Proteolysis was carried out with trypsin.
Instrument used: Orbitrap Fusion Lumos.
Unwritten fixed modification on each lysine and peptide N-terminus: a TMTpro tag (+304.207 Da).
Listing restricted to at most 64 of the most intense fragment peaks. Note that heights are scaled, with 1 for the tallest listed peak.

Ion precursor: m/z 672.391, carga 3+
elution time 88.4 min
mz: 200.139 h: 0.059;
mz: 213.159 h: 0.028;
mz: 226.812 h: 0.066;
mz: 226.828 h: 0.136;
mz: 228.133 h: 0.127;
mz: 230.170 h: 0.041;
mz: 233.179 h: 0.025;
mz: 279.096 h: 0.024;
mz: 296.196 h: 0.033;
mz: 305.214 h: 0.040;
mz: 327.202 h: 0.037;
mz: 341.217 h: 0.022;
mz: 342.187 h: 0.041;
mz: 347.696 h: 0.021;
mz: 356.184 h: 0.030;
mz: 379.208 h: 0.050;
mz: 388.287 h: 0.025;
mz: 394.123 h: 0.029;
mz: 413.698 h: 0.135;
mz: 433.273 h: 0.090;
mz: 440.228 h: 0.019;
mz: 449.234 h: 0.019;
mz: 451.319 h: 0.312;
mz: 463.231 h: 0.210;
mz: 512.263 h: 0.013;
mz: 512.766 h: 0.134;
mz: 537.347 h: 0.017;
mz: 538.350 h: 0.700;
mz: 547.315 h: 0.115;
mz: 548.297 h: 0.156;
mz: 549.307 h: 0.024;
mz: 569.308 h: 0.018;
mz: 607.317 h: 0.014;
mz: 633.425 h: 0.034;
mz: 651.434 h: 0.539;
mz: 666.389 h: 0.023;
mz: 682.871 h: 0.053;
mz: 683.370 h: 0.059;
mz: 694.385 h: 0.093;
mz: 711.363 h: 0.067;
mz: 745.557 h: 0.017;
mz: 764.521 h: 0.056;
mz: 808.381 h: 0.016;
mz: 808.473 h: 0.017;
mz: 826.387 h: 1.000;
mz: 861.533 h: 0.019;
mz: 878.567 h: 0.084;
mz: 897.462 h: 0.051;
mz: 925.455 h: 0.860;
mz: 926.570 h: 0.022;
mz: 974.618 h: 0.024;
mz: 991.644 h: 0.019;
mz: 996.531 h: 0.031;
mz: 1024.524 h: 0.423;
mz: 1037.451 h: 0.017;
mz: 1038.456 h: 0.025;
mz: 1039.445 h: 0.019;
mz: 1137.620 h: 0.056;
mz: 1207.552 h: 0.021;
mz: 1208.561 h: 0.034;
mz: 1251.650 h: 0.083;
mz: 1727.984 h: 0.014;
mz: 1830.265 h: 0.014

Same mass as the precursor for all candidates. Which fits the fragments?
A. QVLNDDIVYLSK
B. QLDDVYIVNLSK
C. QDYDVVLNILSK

C fits best. Matches (b and y ions) = 4 for A, 4 for B and 13 for C.

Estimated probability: 99%
Peak identities:
internal LN-28	200.139
internal VL	213.159
internal LN	228.133
internal DY	279.096
cleaved tag	305.214
internal VLN	327.202
internal LNI	341.217
internal DYD	394.123
b1	433.273
y1	451.319
y7-17^2+	537.347
y2	538.350
b2	548.297
y3-18	633.425
y3	651.434
precursor-18^3+	666.389
a3	683.370
b3	711.363
y4	764.521
b4-18	808.381
b4	826.387
y5-17	861.533
y5	878.567
a5	897.462
b5	925.455
y6-17	974.618
y6	991.644
a6	996.531
b6	1024.524
b8	1251.650